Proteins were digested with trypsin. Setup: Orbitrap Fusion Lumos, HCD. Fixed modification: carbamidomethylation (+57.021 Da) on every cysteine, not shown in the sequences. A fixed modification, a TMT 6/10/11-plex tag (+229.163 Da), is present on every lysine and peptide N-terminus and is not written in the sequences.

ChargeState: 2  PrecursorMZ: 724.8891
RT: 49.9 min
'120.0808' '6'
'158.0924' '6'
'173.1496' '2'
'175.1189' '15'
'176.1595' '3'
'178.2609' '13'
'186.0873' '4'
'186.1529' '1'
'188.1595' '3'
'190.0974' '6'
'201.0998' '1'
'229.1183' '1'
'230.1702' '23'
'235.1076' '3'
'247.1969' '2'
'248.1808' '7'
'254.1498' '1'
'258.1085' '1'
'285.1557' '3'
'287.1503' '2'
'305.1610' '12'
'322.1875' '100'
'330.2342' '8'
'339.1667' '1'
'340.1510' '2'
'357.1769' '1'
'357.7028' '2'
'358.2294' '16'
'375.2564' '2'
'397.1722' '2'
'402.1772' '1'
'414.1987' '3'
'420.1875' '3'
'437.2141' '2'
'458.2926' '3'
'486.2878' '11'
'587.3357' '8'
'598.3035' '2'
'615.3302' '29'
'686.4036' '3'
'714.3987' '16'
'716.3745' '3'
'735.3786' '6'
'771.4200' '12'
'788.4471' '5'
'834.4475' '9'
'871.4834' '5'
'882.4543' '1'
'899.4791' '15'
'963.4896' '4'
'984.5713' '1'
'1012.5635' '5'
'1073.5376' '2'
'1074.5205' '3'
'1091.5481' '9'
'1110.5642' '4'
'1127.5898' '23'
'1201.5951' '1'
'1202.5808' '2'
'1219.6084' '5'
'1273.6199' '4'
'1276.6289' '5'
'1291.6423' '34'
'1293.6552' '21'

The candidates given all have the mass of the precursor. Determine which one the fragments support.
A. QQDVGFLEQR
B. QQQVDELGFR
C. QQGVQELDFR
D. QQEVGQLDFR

QQEVGQLDFR (D). For the b and y ions, the match counts are 5 for A, 7 for B, 10 for C and 15 for D.

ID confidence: 0.99
Explained peaks:
mz,ion
175.1189,y1
322.1875,y2
437.2141,y3
735.3786,y6
834.4475,y7
963.4896,y8
1091.5481,y9
358.2294,b1
486.2878,b2
615.3302,b3
714.3987,b4
771.4200,b5
899.4791,b6
1012.5635,b7
1127.5898,b8
158.0924,y1-NH3
305.1610,y2-NH3
420.1875,y3-NH3
1073.5376,y9-H2O
1074.5205,y9-NH3
598.3035,b3-NH3
882.4543,b6-NH3
1110.5642,b8-NH3
330.2342,a1
458.2926,a2
587.3357,a3
686.4036,a4
871.4834,a6
984.5713,a7
716.3745,prec-NH3 2+
186.0873,internal-GQ
229.1183,internal-EV
258.1085,internal-QE
285.1557,internal-VGQ
339.1667,internal-QEV-H2O
357.1769,internal-QEV
414.1987,internal-QEVG
120.0808,imm(F)
230.1702,whole tag